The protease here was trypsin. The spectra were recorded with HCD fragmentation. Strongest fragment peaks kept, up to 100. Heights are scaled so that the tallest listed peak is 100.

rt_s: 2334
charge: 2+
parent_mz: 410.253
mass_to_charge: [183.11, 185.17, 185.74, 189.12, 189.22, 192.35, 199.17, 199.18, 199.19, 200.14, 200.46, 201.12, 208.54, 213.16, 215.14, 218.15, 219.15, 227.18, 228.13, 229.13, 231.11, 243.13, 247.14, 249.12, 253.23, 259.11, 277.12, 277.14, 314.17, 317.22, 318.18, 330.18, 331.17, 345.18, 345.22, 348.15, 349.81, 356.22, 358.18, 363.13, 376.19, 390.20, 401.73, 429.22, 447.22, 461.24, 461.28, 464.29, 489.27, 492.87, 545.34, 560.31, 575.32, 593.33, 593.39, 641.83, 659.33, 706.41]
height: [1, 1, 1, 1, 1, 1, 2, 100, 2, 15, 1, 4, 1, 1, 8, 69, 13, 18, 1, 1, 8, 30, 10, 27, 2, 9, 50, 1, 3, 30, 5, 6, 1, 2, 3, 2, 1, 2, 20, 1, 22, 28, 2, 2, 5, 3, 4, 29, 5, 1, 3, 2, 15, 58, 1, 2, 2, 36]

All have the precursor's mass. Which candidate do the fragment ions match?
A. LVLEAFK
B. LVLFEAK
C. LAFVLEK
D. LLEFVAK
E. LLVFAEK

Answer: D
Ion types: b and y; matched: 2 for A, 3 for B, 1 for C, 7 for D and 3 for E.

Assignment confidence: 0.99
Peak labels: a2 199.18, y2 218.15, y5 593.33, int(EF) 277.12, y6 706.41, int(LE) 243.13, y3 317.22, y4 464.29, int(LEF) 390.20, int(EF-CO) 249.12, int(EFV) 376.19, int(EFV-H2O) 358.18, b2 227.18, y2-H2O 200.14, y5-H2O 575.32, int(FV-CO) 219.15, int(FV) 247.14, int(EF-H2O) 259.11, int(LE-CO) 215.14, int(FVA) 318.18, int(EFVA) 447.22, int(LEFV) 489.27, y2-NH3 201.12, b3 356.22